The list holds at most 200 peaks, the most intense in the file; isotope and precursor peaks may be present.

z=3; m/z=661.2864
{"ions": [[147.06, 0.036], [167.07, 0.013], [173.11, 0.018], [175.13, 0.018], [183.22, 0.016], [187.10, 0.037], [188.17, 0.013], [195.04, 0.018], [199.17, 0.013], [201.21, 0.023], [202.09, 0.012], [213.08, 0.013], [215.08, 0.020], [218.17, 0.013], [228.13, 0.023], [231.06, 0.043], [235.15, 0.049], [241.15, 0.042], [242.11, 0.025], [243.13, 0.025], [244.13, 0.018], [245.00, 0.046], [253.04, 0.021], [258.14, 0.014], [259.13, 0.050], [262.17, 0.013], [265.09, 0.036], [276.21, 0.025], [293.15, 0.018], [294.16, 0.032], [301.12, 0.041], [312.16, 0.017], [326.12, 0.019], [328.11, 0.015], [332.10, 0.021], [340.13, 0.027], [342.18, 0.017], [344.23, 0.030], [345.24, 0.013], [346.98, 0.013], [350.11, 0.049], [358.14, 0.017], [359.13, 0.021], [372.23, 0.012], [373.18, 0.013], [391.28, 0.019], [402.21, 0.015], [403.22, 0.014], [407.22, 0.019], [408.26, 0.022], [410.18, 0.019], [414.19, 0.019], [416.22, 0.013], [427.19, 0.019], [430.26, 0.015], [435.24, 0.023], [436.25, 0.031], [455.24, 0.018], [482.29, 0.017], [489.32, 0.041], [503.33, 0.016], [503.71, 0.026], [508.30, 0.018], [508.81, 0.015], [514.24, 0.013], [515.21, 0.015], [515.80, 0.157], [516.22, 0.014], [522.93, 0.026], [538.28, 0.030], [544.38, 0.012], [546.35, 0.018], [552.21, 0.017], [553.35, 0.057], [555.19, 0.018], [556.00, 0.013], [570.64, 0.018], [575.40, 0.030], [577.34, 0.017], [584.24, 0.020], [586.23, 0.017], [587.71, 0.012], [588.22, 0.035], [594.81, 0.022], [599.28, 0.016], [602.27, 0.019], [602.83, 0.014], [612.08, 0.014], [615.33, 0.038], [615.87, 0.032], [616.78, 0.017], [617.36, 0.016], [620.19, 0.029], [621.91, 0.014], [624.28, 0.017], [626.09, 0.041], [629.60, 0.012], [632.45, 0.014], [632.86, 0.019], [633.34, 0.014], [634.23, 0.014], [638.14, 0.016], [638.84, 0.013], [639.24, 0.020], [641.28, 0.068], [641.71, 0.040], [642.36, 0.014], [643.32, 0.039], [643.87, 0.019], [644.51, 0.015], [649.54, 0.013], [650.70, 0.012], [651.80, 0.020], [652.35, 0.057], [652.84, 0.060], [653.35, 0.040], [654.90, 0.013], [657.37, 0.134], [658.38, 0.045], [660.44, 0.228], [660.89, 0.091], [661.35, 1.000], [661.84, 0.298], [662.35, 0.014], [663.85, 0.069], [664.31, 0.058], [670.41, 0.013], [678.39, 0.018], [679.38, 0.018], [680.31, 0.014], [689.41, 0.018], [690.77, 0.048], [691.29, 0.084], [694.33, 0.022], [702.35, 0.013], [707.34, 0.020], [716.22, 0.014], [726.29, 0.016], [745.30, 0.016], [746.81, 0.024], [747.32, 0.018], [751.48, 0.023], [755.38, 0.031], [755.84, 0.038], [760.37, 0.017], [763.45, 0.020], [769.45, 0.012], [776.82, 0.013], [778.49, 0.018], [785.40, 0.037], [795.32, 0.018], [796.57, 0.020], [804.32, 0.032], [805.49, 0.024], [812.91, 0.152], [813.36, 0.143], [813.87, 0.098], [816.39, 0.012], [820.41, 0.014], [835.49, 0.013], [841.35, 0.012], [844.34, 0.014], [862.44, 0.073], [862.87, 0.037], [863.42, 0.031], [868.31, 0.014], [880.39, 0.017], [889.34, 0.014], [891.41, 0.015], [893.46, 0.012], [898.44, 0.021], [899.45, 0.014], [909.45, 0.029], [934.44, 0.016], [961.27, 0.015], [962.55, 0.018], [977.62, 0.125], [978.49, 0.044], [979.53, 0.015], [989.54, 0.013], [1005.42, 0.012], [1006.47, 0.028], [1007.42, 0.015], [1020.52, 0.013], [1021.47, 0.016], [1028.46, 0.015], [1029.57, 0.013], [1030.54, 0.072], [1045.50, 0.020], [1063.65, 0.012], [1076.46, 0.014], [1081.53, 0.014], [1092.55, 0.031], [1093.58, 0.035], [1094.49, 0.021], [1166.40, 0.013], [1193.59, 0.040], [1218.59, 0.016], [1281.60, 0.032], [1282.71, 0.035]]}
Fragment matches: y13^2 (812.91); y11^2 (691.29); y14^2 (862.44); y10^2 (641.28); b2 (259.13); y1 (147.06); y10 (1281.60); y12^2 (755.38); y4 (538.28); y7 (909.45); y2 (276.21); y3 (407.22); b5 (602.27); y6 (795.32); b3 (358.14); y9 (1166.40); b7 (816.39)
Call: EEVDEVDEQNKEMMEK - secure, 99%
Formula: C79H128N20O35S2
Calculated mass: 1980.8292 Da
Matched intensity: 10%
Protein match: Uncharacterized protein (Nmar_1224, A9A5W5)
Position in protein: 72-87
Measured neutral mass: 1980.837 Da
Residues whose order the peaks leave open: E8-Q9, K11-E12

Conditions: The biological material was derived from Nitrosopumilus maritimus SCM1. Digestion: trypsin. The mass spectrometer used for acquisition was Orbitrap Fusion. Fragments were measured at unit resolution, so match them within 0.5 m/z.